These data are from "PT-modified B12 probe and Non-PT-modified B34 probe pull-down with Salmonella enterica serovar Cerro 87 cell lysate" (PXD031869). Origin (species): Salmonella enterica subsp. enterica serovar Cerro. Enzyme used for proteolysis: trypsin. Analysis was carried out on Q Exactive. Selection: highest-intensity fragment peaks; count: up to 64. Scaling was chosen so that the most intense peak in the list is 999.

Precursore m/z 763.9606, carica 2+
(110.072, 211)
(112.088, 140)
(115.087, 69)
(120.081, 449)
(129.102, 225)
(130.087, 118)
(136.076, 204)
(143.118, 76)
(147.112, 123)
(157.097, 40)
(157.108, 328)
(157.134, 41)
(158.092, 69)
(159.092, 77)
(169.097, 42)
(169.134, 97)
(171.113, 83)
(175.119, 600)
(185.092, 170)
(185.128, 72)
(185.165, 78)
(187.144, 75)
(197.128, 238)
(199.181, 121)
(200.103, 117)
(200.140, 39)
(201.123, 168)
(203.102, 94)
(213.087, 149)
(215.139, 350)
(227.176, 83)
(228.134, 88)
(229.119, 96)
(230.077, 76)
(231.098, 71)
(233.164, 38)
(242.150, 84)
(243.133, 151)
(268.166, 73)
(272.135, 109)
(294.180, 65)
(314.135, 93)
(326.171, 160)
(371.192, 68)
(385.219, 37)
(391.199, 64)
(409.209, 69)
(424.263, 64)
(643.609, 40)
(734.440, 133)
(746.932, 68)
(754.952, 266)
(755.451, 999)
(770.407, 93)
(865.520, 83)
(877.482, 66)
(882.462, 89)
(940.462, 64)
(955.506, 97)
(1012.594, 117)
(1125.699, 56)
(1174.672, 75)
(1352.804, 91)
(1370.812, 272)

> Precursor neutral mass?
Using (m/z − 1.00728) × 2, the mass is 1525.907 Da.

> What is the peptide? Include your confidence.
RPVALLSQFLLNR
Confidence in the match: 99%
Alternative assignments: none in contention

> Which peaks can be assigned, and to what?
immonium R-17 at 112.088; immonium F at 120.081; y1-18 at 157.108; y1-17 at 158.092; y1 at 175.119; int. PVA at 268.166; y2-17 at 272.135; y3-17 at 385.219; b4 at 424.263; p-18(2+) at 754.952; p-17(2+) at 755.451; b8 at 865.520; y7 at 877.482; b9 at 1012.594; b10 at 1125.699; y10 at 1174.672; b12 at 1352.804; y12 at 1370.812